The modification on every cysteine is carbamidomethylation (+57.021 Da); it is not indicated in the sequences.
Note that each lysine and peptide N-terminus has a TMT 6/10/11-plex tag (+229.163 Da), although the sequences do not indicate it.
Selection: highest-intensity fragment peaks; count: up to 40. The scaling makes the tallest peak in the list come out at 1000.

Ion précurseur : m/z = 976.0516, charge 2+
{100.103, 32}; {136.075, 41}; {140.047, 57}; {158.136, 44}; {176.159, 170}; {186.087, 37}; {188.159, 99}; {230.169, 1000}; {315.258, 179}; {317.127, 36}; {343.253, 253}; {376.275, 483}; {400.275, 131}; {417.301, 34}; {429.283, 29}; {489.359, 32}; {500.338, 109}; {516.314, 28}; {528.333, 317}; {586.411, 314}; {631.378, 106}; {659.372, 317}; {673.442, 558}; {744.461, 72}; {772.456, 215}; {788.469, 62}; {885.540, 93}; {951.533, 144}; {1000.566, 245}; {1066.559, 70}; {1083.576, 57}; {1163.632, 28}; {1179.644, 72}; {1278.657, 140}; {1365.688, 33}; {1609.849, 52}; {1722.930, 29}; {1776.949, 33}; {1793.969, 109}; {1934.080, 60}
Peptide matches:
  LGQMILDYDSPLK (confidence 99%)
Modifications: only the fixed ones; Calculated monoisotopic mass: 1950.0902 Da; Intensity explained: 86%; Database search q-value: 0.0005; Organism: Nematostella vectensis; Precursor neutral mass: 1950.089 Da; Order taken from the database: none
Fragment annotation: 376.275 = y1 +K, 489.359 = y2 +L, 586.411 = y3 +P, 673.442 = y4 +S, 788.469 = y5 +D, 951.533 = y6 +Y, 1066.559 = y7 +D, 1179.644 = y8 +L, 343.253 = b1 +L, 400.275 = b2 +G, 528.333 = b3 +Q, 659.372 = b4 +M, 772.456 = b5 +I, 885.540 = b6 +L, 1000.566 = b7 +D, 1163.632 = b8 +Y, 1278.657 = b9 +D, 1365.688 = b10 +S, 315.258 = a1, 500.338 = a3, 631.378 = a4, 744.461 = a5, 186.087 = int. GQ, 317.127 = int. GQM, 136.075 = imm(Y), 230.169 = tag ion

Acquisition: The sample was obtained from Nematostella vectensis. Sample conditions: material: decellularized mesoglea (extracellular matrix). Protein cleavage by trypsin. Mass spectrometer: Q Exactive.